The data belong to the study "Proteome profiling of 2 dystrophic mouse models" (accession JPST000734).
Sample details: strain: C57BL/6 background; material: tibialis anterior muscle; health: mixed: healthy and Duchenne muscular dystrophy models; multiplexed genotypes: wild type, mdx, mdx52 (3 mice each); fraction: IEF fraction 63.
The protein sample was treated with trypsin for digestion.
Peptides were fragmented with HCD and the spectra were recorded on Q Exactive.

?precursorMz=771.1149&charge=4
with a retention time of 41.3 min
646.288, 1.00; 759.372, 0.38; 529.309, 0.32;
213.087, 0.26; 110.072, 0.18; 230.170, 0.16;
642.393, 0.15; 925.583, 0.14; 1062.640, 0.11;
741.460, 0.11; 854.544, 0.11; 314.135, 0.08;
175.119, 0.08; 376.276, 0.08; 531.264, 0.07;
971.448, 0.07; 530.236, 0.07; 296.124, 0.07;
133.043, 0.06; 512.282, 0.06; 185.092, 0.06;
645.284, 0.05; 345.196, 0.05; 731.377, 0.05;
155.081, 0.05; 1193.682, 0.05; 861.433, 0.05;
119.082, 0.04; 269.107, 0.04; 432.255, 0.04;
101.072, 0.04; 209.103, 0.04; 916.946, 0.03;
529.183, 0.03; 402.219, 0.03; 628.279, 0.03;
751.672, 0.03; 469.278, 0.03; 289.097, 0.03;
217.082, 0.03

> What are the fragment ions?
101.072	immonium Q
110.072	immonium H
133.043	immonium C(cam)
155.081	internal-PG
175.119	y_1
185.092	internal-PD-CO
209.103	internal-HA
213.087	internal-PD
217.082	internal-DT
230.170	intact tag
269.107	internal-HM
289.097	internal-C(+57.02)Q
296.124	internal-PDT-H2O
314.135	internal-PDT
345.196	b_1
402.219	b_2
432.255	y_4
512.282	y_5-NH3
529.309	y_5
531.264	b_3
628.279	b_4-H2O
642.393	y_6
646.288	b_4
731.377	a_5
741.460	y_7
759.372	b_5
854.544	y_8
861.433	y_16 2+
916.946	y_17-NH3 2+
925.583	y_9
971.448	b_7
1062.640	y_10
1193.682	y_11

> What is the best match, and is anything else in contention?
(+229.16)-DGEDLPDTC(+57.02)QSSC(+57.02)GHMHALVLPGVTR (confidence 99%)